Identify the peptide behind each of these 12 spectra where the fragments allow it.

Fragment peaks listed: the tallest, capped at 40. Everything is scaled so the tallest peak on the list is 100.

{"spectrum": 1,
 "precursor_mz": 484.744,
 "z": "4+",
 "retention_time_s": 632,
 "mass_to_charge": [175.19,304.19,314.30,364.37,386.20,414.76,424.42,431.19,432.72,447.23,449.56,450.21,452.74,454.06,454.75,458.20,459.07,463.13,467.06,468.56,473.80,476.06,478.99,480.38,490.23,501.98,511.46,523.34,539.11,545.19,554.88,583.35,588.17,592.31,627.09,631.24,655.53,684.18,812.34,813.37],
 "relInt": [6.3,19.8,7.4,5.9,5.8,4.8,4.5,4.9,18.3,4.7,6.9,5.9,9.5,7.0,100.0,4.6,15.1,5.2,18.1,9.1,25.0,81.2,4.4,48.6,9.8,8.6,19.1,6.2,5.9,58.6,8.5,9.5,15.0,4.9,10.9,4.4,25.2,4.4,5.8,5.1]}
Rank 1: [TMT6plex]-RGPGAAGPGASGSGHGEER (confidence 99%)
Modified residues: a TMT 6/10/11-plex tag on the N-terminus | Formula: C75[13C]4H127N28[15N]O28 | Calculated mass: 1934.9510 Da | Precursor neutral mass: 1934.947 Da
Peak assignments:
b9²⁺ 476.06
b17³⁺ 545.19
parent-H2O⁴⁺ 480.38
b14²⁺ 655.53
y2 304.19
b10²⁺ 511.46
b9-H2O²⁺ 467.06
b18³⁺ 588.17
b13²⁺ or y5 627.09
y4 490.23
b12²⁺ 583.35
b11²⁺ 554.88
y5²⁺ 314.30
y1 175.19
b3-NH3 523.34
y8²⁺ 414.76
y9²⁺ 458.20
y6 684.18

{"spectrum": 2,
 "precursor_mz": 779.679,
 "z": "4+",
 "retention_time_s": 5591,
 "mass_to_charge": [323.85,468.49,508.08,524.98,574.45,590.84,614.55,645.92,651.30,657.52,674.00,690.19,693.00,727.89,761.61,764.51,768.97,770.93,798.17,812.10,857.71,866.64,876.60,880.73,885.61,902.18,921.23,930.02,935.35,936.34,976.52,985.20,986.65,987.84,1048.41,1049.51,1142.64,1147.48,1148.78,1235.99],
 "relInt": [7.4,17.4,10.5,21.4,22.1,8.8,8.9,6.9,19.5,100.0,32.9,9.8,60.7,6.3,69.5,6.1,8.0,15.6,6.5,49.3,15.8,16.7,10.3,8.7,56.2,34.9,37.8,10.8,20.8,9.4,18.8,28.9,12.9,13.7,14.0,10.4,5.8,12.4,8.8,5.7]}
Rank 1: [TMT6plex]-VFTTQELVQAFTHAPAALEADRGGK[TMT6plex] (confidence 99%)
Modified residues: a TMT 6/10/11-plex tag on the N-terminus and a TMT 6/10/11-plex tag on K25 | Formula: C134[13C]8H225N35[15N]2O41 | Calculated mass: 3114.6868 Da | Precursor neutral mass: 3114.687 Da
Peak assignments:
y13²⁺ 761.61
y12²⁺ 693.00
y15²⁺ 885.61
y14²⁺ 812.10
y16²⁺ 921.23
b14²⁺ 902.18
b10²⁺ 674.00
y17²⁺ 985.20
b8²⁺ 574.45
b6 935.35
b13²⁺ 866.64
y20³⁺ 770.93
b7 1048.41
b8 1147.48
y24³⁺ 930.02
y13³⁺ 508.08
b7 M+1 1049.51
y18³⁺ 690.19
b6 M+1 936.34
y16³⁺ 614.55
y15³⁺ 590.84
y23³⁺ 880.73
y4²⁺ 323.85
b12²⁺ 798.17
y19³⁺ 727.89
b19²⁺ 1142.64
b21²⁺ 1235.99

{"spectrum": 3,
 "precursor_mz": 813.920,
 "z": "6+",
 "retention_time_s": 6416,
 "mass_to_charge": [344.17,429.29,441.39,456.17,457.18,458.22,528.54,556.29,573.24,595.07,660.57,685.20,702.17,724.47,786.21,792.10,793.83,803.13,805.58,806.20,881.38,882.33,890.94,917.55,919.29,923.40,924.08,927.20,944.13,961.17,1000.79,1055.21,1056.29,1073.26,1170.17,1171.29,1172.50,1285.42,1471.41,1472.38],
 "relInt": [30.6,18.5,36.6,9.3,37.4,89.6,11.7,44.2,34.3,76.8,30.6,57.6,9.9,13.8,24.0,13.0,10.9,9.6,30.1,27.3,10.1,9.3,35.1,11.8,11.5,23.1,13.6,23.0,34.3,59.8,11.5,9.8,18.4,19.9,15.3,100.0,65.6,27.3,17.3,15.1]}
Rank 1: [TMT6plex]-SQQQK[TMT6plex]PEEEAVSSSQS[Phospho]PTATEIPGPLGSGLMPPLPFFNK[TMT6plex] (confidence 30%); or [TMT6plex]-SQQQK[TMT6plex]PEEEAVSSS[Phospho]QSPTATEIPGPLGSGLMPPLPFFNK[TMT6plex] (confidence 5%); or [TMT6plex]-SQQQK[TMT6plex]PEEEAVSSSQSPTATEIPGPLGS[Phospho]GLMPPLPFFNK[TMT6plex] (confidence 5%); or something else (confidence 60%)
Same sequence; the site is what is uncertain.
Precursor neutral mass: 4877.476 Da
Peak assignments, assuming the first:
y20²⁺ 1171.29
y8²⁺ 595.07
b3-NH3 556.29
y5²⁺ 441.39
b13²⁺ 944.13
b3 573.24
y9²⁺ 660.57
y18²⁺ 1056.29
y5 881.38

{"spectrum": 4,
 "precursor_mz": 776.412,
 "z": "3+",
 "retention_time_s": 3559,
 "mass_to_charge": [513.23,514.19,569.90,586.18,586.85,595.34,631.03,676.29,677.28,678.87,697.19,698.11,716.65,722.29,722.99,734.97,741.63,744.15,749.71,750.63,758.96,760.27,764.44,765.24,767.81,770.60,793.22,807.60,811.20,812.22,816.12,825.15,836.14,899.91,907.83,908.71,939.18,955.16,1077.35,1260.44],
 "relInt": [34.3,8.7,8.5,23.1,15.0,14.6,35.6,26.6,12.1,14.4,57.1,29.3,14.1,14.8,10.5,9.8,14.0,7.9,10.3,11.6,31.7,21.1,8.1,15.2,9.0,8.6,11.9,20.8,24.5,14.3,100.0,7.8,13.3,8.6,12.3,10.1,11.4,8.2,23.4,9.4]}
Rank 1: [TMT6plex]-VAYIPDETAAQQNPSPQLR (confidence 90%)
Modified residues: a TMT 6/10/11-plex tag on the N-terminus | Formula: C99[13C]4H164N27[15N]O33 | Calculated mass: 2326.2120 Da | Precursor neutral mass: 2326.214 Da
Peak assignments:
b13²⁺ 816.12
y6 697.19
b10²⁺ 631.03
y4 513.23
b12²⁺ 758.96
y6 M+1 698.11
b4 676.29
y7 811.20
b18²⁺ 1077.35
b9-H2O²⁺ 586.18
b9²⁺ 595.34
y7 M+1 812.22
b15²⁺ 907.83
b4 M+1 677.28
y7-H2O 793.22
y8 939.18
b12-H2O²⁺ 749.71
b10 1260.44
y4 M+1 514.19
parent-H2O³⁺ 770.60
y10²⁺ 569.90

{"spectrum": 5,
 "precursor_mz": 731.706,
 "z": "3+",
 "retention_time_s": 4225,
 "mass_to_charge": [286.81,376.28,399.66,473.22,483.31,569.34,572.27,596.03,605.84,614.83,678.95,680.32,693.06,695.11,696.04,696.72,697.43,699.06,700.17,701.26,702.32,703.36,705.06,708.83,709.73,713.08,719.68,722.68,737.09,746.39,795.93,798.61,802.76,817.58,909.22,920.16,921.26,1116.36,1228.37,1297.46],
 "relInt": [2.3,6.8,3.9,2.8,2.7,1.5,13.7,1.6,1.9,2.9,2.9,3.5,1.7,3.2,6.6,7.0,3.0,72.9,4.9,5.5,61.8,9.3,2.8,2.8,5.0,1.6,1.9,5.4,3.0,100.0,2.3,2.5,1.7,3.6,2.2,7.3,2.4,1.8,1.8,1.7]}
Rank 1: [TMT6plex]-GQSTVPPC[Carbamidomethyl]TAS[Phospho]PEPVK[TMT6plex] (confidence 98%)
Modified residues: a TMT 6/10/11-plex tag on the N-terminus, carbamidomethylation on C8, phosphorylation on S11 and a TMT 6/10/11-plex tag on K16 | Formula: C86[13C]8H156N21[15N]2O32PS | Calculated mass: 2192.0954 Da | Precursor neutral mass: 2192.096 Da
Peak assignments:
y11²⁺ 746.39
parent-H3PO4³⁺ 699.06
b5 702.32
y3 572.27
b5 M+1 703.36
y1 376.28
y4 701.26
y5²⁺ 399.66
y11-H3PO4²⁺ 697.43
b10²⁺ 614.83
y6²⁺ 483.31
y12²⁺ 795.93

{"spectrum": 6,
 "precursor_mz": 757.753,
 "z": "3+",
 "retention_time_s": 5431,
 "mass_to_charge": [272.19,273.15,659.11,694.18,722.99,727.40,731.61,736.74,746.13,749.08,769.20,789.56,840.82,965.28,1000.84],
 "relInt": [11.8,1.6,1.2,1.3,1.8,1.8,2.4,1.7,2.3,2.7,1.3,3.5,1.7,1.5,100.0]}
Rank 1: [TMT6plex]-LPGSIQPVYGAQHPPLDPR (confidence 60%); or something else (confidence 40%)
Precursor neutral mass: 2270.237 Da
Peak assignments:
b17²⁺ 1000.84
y2 272.19
b13²⁺ 789.56

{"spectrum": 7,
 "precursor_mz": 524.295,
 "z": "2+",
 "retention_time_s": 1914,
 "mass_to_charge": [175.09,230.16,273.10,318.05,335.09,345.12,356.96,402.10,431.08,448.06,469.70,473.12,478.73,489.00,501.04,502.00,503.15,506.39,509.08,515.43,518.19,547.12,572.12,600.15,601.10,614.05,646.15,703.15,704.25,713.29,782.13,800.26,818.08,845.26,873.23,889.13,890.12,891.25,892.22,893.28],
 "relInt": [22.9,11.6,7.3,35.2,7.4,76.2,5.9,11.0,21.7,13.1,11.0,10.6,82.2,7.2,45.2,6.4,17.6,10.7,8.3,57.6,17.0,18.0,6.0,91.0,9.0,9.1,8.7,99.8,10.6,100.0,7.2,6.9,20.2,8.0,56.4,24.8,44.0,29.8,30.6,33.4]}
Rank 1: [TMT6plex]-DGVVLC[Carbamidomethyl]R (confidence 99%)
Modified residues: a TMT 6/10/11-plex tag on the N-terminus and carbamidomethylation on C6 | Formula: C41[13C]4H79N12[15N]O13S | Calculated mass: 1046.5746 Da | Precursor neutral mass: 1046.575 Da
Peak assignments:
b5 713.29
y6 703.15
b4 600.15
b1 345.12
parent-H2O²⁺ 515.43
b6 873.23
b3 501.04
y1 175.09
y3-NH3 431.08
y4 547.12
y3 448.06
b2 402.10
a3 473.12
y6 M+1 704.25
b4 M+1 601.10
y5 646.15
a6 845.26
y2 335.09
b3 M+1 502.00
a4 572.12

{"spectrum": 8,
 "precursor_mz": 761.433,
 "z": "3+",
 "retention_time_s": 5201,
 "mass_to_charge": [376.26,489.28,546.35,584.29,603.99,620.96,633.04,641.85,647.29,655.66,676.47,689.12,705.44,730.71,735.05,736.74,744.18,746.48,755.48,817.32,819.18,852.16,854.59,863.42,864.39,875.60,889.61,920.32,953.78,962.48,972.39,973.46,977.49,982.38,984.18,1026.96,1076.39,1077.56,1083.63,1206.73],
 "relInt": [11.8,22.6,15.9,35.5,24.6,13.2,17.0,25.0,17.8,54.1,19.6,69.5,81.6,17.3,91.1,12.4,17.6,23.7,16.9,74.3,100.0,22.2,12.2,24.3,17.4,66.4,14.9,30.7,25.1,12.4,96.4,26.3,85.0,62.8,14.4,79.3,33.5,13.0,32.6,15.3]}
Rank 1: [TMT6plex]-QGIFSVTNPHPEIFLVVR (confidence 90%)
Modified residues: a TMT 6/10/11-plex tag on the N-terminus | Formula: C104[13C]4H169N26[15N]O27 | Calculated mass: 2281.2786 Da | Precursor neutral mass: 2281.277 Da
Peak assignments:
y8 972.39
y7 875.60
b10²⁺ 655.66
b8 1076.39
y8 M+1 973.46
y10²⁺ 603.99
y6 746.48
parent-H2O³⁺ 755.48
y9-H2O²⁺ 546.35
y10 1206.73
b8 M+1 1077.56
b7 962.48

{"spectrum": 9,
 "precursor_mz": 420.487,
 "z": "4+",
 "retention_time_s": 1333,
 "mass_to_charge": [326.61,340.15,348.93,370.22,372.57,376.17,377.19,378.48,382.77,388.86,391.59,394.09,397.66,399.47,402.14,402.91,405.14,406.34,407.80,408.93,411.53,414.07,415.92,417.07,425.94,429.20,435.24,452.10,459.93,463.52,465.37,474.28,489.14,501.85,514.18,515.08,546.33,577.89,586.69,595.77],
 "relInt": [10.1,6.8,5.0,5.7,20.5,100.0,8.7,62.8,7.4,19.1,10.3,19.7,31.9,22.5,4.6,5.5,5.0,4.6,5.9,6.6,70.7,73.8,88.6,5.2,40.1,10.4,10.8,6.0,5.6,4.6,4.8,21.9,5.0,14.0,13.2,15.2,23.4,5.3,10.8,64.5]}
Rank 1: [TMT6plex]-GIDHSAHADGIK[TMT6plex] (confidence 99%)
Modified residues: a TMT 6/10/11-plex tag on the N-terminus and a TMT 6/10/11-plex tag on K12 | Formula: C67[13C]8H121N19[15N]2O22 | Calculated mass: 1677.9204 Da | Precursor neutral mass: 1677.919 Da
Peak assignments:
y1 376.17
parent-H2O⁴⁺ 415.92
b10²⁺ 595.77
b10³⁺ 397.66
y3 546.33
b7²⁺ 474.28
b3 515.08
y8²⁺ 514.18
y6²⁺ or b11³⁺ 435.24
b4²⁺ 326.61
y1 M+1 377.19
y2 489.14

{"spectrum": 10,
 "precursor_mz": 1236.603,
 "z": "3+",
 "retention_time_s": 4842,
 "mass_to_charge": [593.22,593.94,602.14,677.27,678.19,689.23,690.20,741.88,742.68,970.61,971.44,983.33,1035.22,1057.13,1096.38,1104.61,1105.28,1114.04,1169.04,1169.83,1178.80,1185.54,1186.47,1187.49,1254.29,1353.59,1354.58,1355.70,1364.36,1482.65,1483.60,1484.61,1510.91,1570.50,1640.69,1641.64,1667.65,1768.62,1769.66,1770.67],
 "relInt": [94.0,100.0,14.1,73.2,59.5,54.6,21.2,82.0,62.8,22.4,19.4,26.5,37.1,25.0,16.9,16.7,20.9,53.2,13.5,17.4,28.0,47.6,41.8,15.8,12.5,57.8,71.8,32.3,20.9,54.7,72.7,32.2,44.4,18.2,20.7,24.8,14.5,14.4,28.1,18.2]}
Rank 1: [TMT6plex]-GEGESPPVNGTDEAAGATGDAIEPAPPSQEAEAK[TMT6plex] (confidence 90%)
Modified residues: a TMT 6/10/11-plex tag on the N-terminus and a TMT 6/10/11-plex tag on K34 | Formula: C150[13C]8H249N39[15N]2O61 | Calculated mass: 3706.7852 Da | Precursor neutral mass: 3706.787 Da
Peak assignments:
y9²⁺ 593.22
y12²⁺ 741.88
y11²⁺ 677.27
y11 1353.59
y12 1482.65
b5 689.23
y9 1185.54
y9 M+1 1186.47
b21²⁺ 1057.13
b15 M+1 1641.64
y17²⁺ 970.61
b5 M+1 690.20
y21²⁺ 1105.28
b15 1640.69
y22²⁺ 1169.83
b9 1096.38
b22-H2O²⁺ 1104.61
b17 1768.62
b4 602.14
b23-H2O²⁺ 1169.04
b11 1254.29

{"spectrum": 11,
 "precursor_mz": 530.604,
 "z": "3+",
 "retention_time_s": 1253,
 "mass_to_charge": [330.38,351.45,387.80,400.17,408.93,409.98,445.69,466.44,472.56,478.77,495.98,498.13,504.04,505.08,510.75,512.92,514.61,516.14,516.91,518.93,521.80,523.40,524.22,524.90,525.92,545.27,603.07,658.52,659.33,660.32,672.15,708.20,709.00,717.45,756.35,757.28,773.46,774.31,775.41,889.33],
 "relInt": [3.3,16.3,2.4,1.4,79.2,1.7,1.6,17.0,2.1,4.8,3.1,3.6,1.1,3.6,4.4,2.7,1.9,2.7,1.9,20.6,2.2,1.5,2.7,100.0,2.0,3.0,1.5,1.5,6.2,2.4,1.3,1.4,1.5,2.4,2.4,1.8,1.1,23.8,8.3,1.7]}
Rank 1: [TMT6plex]-RGTDDDRPSWR (confidence 99%)
Modified residues: a TMT 6/10/11-plex tag on the N-terminus | Formula: C63[13C]4H105N22[15N]O22 | Calculated mass: 1588.7909 Da | Precursor neutral mass: 1588.790 Da
Peak assignments:
parent-H2O³⁺ 524.90
y6²⁺ 408.93
b5 774.31
y7²⁺ 466.44
y5²⁺ 351.45
b5 M+1 775.41
b4 659.33
b4²⁺ 330.38
y4 545.27
b5²⁺ 387.80
b5-H2O 756.35
b4 M+1 660.32

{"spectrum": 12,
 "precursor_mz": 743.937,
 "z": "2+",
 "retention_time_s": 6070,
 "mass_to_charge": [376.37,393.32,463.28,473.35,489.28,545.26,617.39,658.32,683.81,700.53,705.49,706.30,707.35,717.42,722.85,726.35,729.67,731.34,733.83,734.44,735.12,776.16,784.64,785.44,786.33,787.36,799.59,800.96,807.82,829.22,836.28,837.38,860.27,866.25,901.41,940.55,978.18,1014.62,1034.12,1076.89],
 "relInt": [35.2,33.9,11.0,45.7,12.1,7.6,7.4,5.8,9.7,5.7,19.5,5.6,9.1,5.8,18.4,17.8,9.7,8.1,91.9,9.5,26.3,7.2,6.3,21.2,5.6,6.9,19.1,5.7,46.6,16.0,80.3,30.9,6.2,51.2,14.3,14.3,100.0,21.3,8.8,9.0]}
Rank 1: [TMT6plex]-EWLENIPK[TMT6plex] (confidence 99%)
Modified residues: a TMT 6/10/11-plex tag on the N-terminus and a TMT 6/10/11-plex tag on K8 | Formula: C64[13C]8H113N13[15N]2O18 | Calculated mass: 1485.8597 Da | Precursor neutral mass: 1485.859 Da
Peak assignments:
y2 473.35
y1 376.37
parent-H2O²⁺ 735.12
b6 1014.62
b5 901.41
b2 545.26
b4 787.36
b3 658.32
y4 700.53

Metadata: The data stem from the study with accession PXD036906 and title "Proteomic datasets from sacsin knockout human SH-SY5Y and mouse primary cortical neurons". Organism(s): Mus musculus. Digestion protease: trypsin. Method used for fragmentation: CID. Fragment m/z values are accurate only to about 0.5.